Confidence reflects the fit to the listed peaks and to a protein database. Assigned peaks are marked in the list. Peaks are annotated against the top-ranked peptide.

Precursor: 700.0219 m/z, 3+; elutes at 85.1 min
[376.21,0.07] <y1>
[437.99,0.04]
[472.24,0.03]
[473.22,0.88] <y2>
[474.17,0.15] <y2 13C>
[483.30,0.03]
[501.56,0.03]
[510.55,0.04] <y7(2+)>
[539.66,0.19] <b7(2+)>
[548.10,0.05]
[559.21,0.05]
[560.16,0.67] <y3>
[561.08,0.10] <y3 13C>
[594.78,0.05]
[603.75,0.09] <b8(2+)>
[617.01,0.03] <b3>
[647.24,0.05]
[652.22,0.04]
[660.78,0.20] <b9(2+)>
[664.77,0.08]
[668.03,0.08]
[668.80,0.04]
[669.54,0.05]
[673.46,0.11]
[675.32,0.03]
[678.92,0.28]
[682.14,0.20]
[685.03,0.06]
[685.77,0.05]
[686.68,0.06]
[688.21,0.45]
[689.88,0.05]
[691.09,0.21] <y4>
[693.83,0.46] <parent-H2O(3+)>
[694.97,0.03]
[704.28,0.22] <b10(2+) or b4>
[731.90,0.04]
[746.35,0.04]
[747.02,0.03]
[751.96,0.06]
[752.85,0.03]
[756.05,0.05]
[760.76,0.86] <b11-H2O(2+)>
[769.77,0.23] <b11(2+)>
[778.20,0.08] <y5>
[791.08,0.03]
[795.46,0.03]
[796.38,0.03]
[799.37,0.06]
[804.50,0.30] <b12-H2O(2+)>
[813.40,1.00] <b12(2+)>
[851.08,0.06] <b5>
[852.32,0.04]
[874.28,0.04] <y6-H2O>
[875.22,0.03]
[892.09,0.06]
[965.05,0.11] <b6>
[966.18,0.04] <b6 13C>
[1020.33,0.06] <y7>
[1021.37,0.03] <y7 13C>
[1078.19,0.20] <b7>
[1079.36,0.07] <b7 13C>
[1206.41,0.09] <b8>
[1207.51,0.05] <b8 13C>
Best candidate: [+229.1629]-EEESFNIQNSMSPK[+229.1629] - 99%
Mods: a TMT 6/10/11-plex tag on the N-terminus and a TMT 6/10/11-plex tag on K14
Monoisotopic mass: 2097.0454 Da
Precursor error: -0.7 ppm
Cleavages seen: 10 of 13
Protein match: Chondroitin sulfate proteoglycan 5 (Cspg5, Q71M36)
Organism: Mus musculus
Measured neutral mass: 2097.044 Da
Order not fixed by the main ion series: E1-E3, S4-F5

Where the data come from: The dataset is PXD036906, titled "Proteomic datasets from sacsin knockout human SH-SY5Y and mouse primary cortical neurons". Sample source (organism): Mus musculus. Proteins were digested with trypsin. The spectra were recorded with CID fragmentation. Fragment masses are of low resolution, good to about 0.5 m/z.